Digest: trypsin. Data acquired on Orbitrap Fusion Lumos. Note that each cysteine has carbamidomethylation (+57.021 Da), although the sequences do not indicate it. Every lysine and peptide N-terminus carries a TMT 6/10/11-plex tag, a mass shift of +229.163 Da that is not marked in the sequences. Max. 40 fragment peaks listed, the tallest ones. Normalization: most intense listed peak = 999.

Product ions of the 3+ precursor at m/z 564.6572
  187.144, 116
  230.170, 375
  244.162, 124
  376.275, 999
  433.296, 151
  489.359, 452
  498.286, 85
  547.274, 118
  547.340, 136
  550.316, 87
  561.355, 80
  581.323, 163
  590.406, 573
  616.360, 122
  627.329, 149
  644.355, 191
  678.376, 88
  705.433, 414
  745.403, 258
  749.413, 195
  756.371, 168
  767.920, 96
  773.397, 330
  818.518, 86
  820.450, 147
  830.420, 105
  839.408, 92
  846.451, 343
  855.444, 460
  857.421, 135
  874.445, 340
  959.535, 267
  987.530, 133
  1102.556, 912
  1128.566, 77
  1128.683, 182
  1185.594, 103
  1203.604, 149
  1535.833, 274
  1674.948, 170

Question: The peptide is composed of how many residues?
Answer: Length: 10 residues.

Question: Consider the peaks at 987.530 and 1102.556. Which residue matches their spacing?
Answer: The gap amounts to 115.026; the matching residue is aspartate (D) at residue mass 115.027.

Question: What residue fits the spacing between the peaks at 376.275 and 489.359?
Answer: The two peaks differ by 113.084; this matches leucine or isoleucine (L/I), residue mass 113.084.

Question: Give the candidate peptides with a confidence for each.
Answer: {"REEETLDTIK": "high"}

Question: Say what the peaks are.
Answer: 230.170 -> cleaved tag, 376.275 -> y(1), 489.359 -> y(2), 498.286 -> b(2)-17, 590.406 -> y(3), 616.360 -> a(3), 627.329 -> b(3)-17, 644.355 -> b(3), 705.433 -> y(4), 745.403 -> a(4), 756.371 -> b(4)-17, 773.397 -> b(4), 818.518 -> y(5), 846.451 -> a(5), 857.421 -> b(5)-17, 874.445 -> b(5), 959.535 -> a(6), 987.530 -> b(6), 1102.556 -> b(7), 1185.594 -> b(8)-18, 1203.604 -> b(8)

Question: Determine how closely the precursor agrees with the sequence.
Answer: Expected m/z 564.6575; deviation -0.6 ppm.

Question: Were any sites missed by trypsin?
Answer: Uncut after R1; total 1.

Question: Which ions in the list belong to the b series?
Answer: b3, b4, b5, b6, b7 and b8.